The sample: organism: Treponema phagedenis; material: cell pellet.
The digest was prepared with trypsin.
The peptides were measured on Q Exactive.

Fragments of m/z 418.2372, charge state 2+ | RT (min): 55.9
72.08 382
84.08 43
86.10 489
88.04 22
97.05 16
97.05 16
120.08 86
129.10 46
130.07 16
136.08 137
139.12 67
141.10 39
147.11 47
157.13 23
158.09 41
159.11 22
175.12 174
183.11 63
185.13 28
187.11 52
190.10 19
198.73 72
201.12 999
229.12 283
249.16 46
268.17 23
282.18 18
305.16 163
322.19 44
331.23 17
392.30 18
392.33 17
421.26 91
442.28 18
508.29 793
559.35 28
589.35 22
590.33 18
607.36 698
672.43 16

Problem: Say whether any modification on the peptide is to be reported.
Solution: No, there is none to report.

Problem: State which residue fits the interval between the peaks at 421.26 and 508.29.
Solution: Between the peaks lies a gap of 87.03, matching serine (S), for which the residue mass is 87.03.

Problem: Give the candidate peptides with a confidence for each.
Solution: DLVSVFR (confident)

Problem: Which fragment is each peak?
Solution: {"y1": 175.12, "y2": 322.19, "y3": 421.26, "y4": 508.29, "y5": 607.36, "b2": 229.12, "y1-NH3": 158.09, "y2-NH3": 305.16, "y5-H2O": 589.35, "y5-NH3": 590.33, "a1": 88.04, "a2": 201.12, "int(VS-CO)": 159.11, "int(VS)": 187.11, "imm(V)": 72.08, "imm(L/I)": 86.10, "imm(F)": 120.08}

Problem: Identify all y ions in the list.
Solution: y1, y2, y3, y4 and y5.

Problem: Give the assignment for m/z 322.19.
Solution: At m/z 322.19: y2, corresponding to the last 2 residues (FR), charge 1+.